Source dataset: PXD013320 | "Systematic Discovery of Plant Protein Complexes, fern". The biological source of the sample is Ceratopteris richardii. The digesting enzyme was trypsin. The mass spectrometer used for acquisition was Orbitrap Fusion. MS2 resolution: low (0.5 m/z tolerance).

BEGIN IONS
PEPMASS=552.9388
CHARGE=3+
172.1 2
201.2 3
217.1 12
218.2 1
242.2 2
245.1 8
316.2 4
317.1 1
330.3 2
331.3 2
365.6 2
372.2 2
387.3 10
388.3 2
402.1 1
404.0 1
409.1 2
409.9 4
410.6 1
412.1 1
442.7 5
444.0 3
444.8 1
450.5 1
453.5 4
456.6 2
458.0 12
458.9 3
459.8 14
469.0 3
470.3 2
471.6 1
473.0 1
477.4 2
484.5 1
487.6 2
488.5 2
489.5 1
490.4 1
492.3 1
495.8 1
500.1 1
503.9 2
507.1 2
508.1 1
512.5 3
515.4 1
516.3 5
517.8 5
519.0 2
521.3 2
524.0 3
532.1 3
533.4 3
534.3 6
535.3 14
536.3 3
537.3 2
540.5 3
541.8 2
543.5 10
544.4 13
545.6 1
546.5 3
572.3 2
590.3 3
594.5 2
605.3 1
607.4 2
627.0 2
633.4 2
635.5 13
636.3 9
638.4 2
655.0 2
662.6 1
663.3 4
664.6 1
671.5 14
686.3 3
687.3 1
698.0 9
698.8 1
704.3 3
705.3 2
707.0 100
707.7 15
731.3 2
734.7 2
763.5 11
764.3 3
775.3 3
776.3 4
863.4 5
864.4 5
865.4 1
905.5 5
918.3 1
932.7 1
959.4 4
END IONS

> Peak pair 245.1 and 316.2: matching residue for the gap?
The two peaks differ by 71.1; this matches alanine (A), residue mass 71.0.

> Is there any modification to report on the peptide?
No, there is none to report.

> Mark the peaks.
y5 = 534.3; y7 +AV = 704.3; y8 +A = 775.3; y13²⁺ = 636.3; y14²⁺ +A = 671.5; y15²⁺ +A = 707.0; b2 +MI = 245.1; b3 +A = 316.2; b4 +A = 387.3; y5-H2O = 516.3; y7-H2O = 686.3; y15-H2O²⁺ = 698.0; a2 = 217.1; y16²⁺ or b8-H2O = 763.5; b4+i = 388.3; y7-H2O+i = 687.3; y7+i = 705.3

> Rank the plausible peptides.
MIAAGAEHTAAVSENGK
Posterior probability: 0.99
Other contenders: nothing close